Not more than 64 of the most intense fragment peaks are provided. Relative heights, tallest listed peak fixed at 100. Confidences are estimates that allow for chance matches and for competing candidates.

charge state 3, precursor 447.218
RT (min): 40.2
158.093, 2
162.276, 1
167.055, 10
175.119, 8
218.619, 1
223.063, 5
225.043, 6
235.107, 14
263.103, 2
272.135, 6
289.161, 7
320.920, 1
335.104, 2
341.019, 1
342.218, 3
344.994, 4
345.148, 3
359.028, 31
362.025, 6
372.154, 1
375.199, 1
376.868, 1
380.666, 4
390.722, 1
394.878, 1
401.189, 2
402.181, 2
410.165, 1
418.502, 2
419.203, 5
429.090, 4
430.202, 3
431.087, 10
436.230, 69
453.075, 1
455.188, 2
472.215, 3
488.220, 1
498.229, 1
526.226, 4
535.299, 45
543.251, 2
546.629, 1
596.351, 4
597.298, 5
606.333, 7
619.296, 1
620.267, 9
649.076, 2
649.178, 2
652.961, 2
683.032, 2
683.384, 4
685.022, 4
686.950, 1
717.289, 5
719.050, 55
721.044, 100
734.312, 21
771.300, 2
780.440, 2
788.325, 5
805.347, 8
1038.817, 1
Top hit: DFKDNNAVFNR [99%]
Calculated mass: 1338.6317 Da; Share of listed intensity explained: 42%; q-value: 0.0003; Observed mass: 1338.632 Da
Fragment annotation: y1 at 175.119, y2 at 289.161, y3 at 436.230, y3++ at 218.619, y4 at 535.299, y5 at 606.333, b2 at 263.103, b5 at 620.267, b6 at 734.312, b7 at 805.347, y1-NH3 at 158.093, y2-NH3 at 272.135, y3-NH3 at 419.203, b4-H2O at 488.220, b6-NH3 at 717.289, b7-NH3 at 788.325, a2 at 235.107, internal KDNN at 472.215

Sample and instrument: Derived from Carassius carassius. Sample details: material: brain; extract: phosphopeptides (TiO2 enrichment). Enzyme: trypsin. Spectra were acquired on Q Exactive.